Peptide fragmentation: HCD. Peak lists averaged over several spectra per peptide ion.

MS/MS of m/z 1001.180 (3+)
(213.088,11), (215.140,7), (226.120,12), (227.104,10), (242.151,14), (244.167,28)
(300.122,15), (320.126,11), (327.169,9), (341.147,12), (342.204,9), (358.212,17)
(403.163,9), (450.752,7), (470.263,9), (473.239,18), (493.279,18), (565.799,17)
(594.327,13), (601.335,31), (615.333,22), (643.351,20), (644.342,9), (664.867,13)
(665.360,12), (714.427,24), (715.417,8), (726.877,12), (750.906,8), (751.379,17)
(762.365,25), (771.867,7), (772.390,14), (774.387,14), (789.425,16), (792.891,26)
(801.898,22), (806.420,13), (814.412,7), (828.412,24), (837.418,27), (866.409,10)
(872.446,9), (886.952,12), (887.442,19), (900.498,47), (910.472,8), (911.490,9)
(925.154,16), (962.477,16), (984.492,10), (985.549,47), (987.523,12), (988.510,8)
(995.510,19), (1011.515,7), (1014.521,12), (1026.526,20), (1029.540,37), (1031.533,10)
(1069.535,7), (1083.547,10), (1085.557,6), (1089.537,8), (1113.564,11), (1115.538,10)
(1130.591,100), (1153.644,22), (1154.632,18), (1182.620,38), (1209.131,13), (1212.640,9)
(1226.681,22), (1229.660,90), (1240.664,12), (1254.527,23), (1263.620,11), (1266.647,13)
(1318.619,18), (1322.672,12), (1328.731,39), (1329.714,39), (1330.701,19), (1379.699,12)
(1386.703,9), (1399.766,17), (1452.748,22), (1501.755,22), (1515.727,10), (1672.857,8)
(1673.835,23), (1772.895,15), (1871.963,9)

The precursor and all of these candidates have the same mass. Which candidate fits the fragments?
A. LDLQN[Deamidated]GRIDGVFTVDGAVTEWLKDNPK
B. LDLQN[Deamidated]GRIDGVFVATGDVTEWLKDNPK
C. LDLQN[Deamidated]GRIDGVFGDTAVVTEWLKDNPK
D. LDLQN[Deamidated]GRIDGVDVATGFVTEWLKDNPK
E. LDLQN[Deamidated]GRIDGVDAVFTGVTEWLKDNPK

Which one? C, LDLQN[Deamidated]GRIDGVFGDTAVVTEWLKDNPK. Matched b and y fragment ions: 31 for A, 31 for B, 38 for C, 28 for D and 28 for E.

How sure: 0.99
Fragment matches:
y9 1130.591
y10 1229.660
y7 900.498
y11 isotope 1329.714
y11 1328.731
b11 1182.620
y8 1029.540
y5 601.335
y2 244.167
b16^2+ 837.418
b15-H2O^2+ 792.891
b16-H2O^2+ 828.412
y6 714.427
b16 1673.835
y10^2+ 615.333
b14 1501.755
b15^2+ 801.898
b9 1026.526
y24^3+ 887.442
prec-NH3^3+ 995.510
y11 2nd isotope 1330.701
a11 1154.632
y4 473.239
y9^2+ 565.799
b14^2+ 751.379
y12 1399.766
y3 358.212
y25^3+ 925.154
b17 1772.895
int. LQ 242.151
y23^2+ 1266.647
y22^2+ 1209.131
y11^2+ 664.867
b25^2+ 1379.699
b17^2+ 886.952
b24^2+ 1322.672
y11^2+ isotope 665.360
int. FGD 320.126
y9-NH3 1113.564
b10 1083.547
y10-NH3 1212.640
b4 470.263
b3 342.204
b13 1386.703
b18 1871.963
b8 911.490
y13^2+ 750.906
y16^2+ 910.472
y18^2+ 988.510
y15 1672.857
y7^2+ 450.752